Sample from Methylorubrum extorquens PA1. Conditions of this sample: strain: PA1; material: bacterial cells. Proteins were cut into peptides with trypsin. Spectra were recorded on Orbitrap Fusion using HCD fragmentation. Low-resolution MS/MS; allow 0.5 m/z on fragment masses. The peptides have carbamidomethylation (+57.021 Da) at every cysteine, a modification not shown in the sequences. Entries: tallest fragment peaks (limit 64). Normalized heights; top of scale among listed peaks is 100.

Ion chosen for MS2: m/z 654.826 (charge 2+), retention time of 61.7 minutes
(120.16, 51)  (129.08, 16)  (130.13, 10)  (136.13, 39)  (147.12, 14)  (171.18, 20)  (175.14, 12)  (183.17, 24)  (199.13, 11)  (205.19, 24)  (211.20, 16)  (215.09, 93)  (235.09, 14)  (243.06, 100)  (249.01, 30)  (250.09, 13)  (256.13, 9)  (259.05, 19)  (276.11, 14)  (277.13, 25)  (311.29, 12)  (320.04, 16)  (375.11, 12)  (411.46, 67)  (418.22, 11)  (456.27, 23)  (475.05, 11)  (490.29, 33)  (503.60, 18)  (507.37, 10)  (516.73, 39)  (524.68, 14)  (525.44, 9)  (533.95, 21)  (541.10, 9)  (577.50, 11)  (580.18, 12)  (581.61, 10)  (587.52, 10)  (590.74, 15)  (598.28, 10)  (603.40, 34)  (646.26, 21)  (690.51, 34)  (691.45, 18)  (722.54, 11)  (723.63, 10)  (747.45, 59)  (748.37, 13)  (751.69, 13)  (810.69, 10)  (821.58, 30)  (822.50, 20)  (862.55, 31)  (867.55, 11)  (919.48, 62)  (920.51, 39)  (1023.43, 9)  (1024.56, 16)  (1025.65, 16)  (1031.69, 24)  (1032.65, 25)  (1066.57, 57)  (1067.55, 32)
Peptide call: LEFGDGSIDVTR (confident, 99%)
Chemical formula: C56H89N15O21 | Calculated monoisotopic mass: 1307.6357 Da | Matched intensity: 47% | Bonds covered: 10 of 11 | Protein match: Electron transfer flavoprotein subunit beta (etfB, A0A2N9AUN4) | Protein's organism: Methylorubrum extorquens | Order taken from the database: D9-V10
Annotated peaks:
(120.16, 51)(immonium F)  (129.08, 16)(?)  (130.13, 10)(?)  (136.13, 39)(?)  (147.12, 14)(?)  (171.18, 20)(?)  (175.14, 12)(y1)  (183.17, 24)(?)  (199.13, 11)(?)  (205.19, 24)(?)  (211.20, 16)(?)  (215.09, 93)(a2)  (235.09, 14)(?)  (243.06, 100)(b2)  (249.01, 30)(?)  (250.09, 13)(?)  (256.13, 9)(?)  (259.05, 19)(?)  (276.11, 14)(y2)  (277.13, 25)(?)  (311.29, 12)(?)  (320.04, 16)(?)  (375.11, 12)(?)  (411.46, 67)(?)  (418.22, 11)(?)  (456.27, 23)(?)  (475.05, 11)(?)  (490.29, 33)(y4)  (503.60, 18)(?)  (507.37, 10)(?)  (516.73, 39)(?)  (524.68, 14)(?)  (525.44, 9)(?)  (533.95, 21)(y10^2)  (541.10, 9)(?)  (577.50, 11)(?)  (580.18, 12)(?)  (581.61, 10)(?)  (587.52, 10)(?)  (590.74, 15)(?)  (598.28, 10)(y11^2)  (603.40, 34)(y5)  (646.26, 21)(?)  (690.51, 34)(y6)  (691.45, 18)(y6 M+1)  (722.54, 11)(?)  (723.63, 10)(?)  (747.45, 59)(y7)  (748.37, 13)(y7 M+1)  (751.69, 13)(?)  (810.69, 10)(?)  (821.58, 30)(?)  (822.50, 20)(?)  (862.55, 31)(y8)  (867.55, 11)(?)  (919.48, 62)(y9)  (920.51, 39)(y9 M+1)  (1023.43, 9)(?)  (1024.56, 16)(?)  (1025.65, 16)(?)  (1031.69, 24)(?)  (1032.65, 25)(?)  (1066.57, 57)(y10)  (1067.55, 32)(y10 M+1)